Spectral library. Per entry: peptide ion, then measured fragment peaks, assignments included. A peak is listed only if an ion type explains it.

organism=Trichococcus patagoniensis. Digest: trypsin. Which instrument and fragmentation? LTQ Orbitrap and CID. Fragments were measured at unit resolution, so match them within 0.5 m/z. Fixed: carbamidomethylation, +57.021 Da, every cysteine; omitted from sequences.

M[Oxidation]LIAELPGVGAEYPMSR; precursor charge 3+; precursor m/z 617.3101
x:490.21; relInt:1000; ann:y4
x:782.27; relInt:612; ann:y6
x:599.10; relInt:497; ann:b12++
x:534.76; relInt:439; ann:b11++
x:653.32; relInt:427; ann:y5
x:420.90; relInt:396; ann:b8++
x:794.70; relInt:358; ann:b15++
x:1197.59; relInt:327; ann:b12
x:499.29; relInt:261; ann:b10++
x:574.15; relInt:238; ann:b5
x:582.10; relInt:171; ann:y11++
x:629.87; relInt:121; ann:y12-H2O++
x:997.40; relInt:107; ann:b10
Confidence in the match: 0.99

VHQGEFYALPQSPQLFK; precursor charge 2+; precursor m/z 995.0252
x:944.35; relInt:1000; ann:y8
x:1045.27; relInt:854; ann:b9
x:945.48; relInt:468; ann:y8 M+1
x:1046.33; relInt:338; ann:b9 M+1
x:932.23; relInt:226; ann:b8
x:1057.34; relInt:201; ann:y9
x:1128.31; relInt:164; ann:y10
x:1273.38; relInt:120; ann:y11-H2O
x:933.35; relInt:120; ann:b8 M+1
x:1624.43; relInt:109; ann:y14
x:861.30; relInt:108; ann:b7
x:922.03; relInt:99; ann:b16++
x:877.03; relInt:94; ann:y15++
x:1058.43; relInt:94; ann:y9 M+1
x:1438.49; relInt:79; ann:y12
x:1439.53; relInt:77; ann:y12 M+1
x:1357.24; relInt:69; ann:b12
x:862.37; relInt:68; ann:b7 M+1
x:1625.56; relInt:60; ann:y14 M+1
x:1129.39; relInt:55; ann:y10 M+1
x:632.31; relInt:54; ann:y5
x:1752.59; relInt:51; ann:y15
x:926.17; relInt:38; ann:y8-H2O
x:1270.19; relInt:32; ann:b11
x:1695.56; relInt:29; ann:b15
x:719.27; relInt:27; ann:y6
x:1696.67; relInt:24; ann:b15 M+1
x:1017.38; relInt:22; ann:a9
Confidence in the match: 0.99

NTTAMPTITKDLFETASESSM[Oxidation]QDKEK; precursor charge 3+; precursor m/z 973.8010
x:1200.80; relInt:1000; ann:b22++ or y21++
x:1352.76; relInt:521; ann:y24++
x:1302.42; relInt:378; ann:y23++
x:902.48; relInt:347; ann:y24+++
x:1266.47; relInt:260; ann:y22++
x:1192.31; relInt:202; ann:b22-H2O++ or y21-H2O++
x:1045.47; relInt:125; ann:y18++
x:1257.61; relInt:119; ann:y22-H2O++
x:801.22; relInt:116; ann:y21+++
x:936.14; relInt:115; ann:y25+++
x:1387.26; relInt:98; ann:b25++
x:931.57; relInt:51; ann:b9
x:1485.56; relInt:45; ann:y13
x:404.19; relInt:41; ann:y3
x:678.88; relInt:39; ann:y12++
Confidence in the match: 0.99

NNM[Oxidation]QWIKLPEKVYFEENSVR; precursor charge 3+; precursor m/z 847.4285
x:749.32; relInt:1000; ann:b12++ or y12++
x:1043.44; relInt:811; ann:y8
x:1044.35; relInt:545; ann:y8 M+1
x:880.52; relInt:403; ann:y7
x:805.35; relInt:243; ann:y13++
x:1142.35; relInt:219; ann:y9
x:740.57; relInt:191; ann:b12-H2O++ or y12-NH3++
x:786.20; relInt:187; ann:b6-NH3
x:869.64; relInt:177; ann:y14++
x:733.27; relInt:166; ann:y6
x:1143.27; relInt:162; ann:y9 M+1
x:1083.13; relInt:145; ann:y17++
x:690.19; relInt:120; ann:b5
x:803.15; relInt:119; ann:b6
x:925.90; relInt:118; ann:y15++
x:881.47; relInt:98; ann:y7 M+1
x:673.16; relInt:92; ann:b5-NH3
x:475.38; relInt:88; ann:y4
x:1033.56; relInt:87; ann:b16++
Confidence in the match: 0.99

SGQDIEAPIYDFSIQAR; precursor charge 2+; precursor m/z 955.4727
x:1209.47; relInt:1000; ann:y10
x:1210.58; relInt:696; ann:y10 M+1
x:701.02; relInt:515; ann:b7
x:1280.75; relInt:350; ann:y11
x:999.47; relInt:295; ann:y8
x:1409.67; relInt:273; ann:y12
x:630.12; relInt:150; ann:b6
x:641.17; relInt:137; ann:y11++
x:701.85; relInt:121; ann:b7 M+1
x:501.21; relInt:120; ann:b5
x:721.66; relInt:118; ann:y6
x:1637.77; relInt:107; ann:y14
x:911.36; relInt:107; ann:b9
x:683.12; relInt:78; ann:b7-H2O
x:574.21; relInt:71; ann:y5
x:374.33; relInt:70; ann:y3
x:1522.60; relInt:67; ann:y13
x:483.01; relInt:41; ann:b5-H2O
Confidence in the match: 0.99

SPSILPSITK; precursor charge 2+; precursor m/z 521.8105
x:658.44; relInt:1000; ann:y6
x:858.19; relInt:574; ann:y8
x:545.17; relInt:565; ann:y5
x:512.66; relInt:486; ann:precursor-H2O++
x:478.11; relInt:373; ann:y9++
x:498.26; relInt:338; ann:b5
x:771.18; relInt:286; ann:y7
x:185.00; relInt:203; ann:b2
x:420.67; relInt:94; ann:y8-H2O++
x:955.38; relInt:66; ann:y9
x:357.15; relInt:65; ann:a4
Confidence in the match: 0.98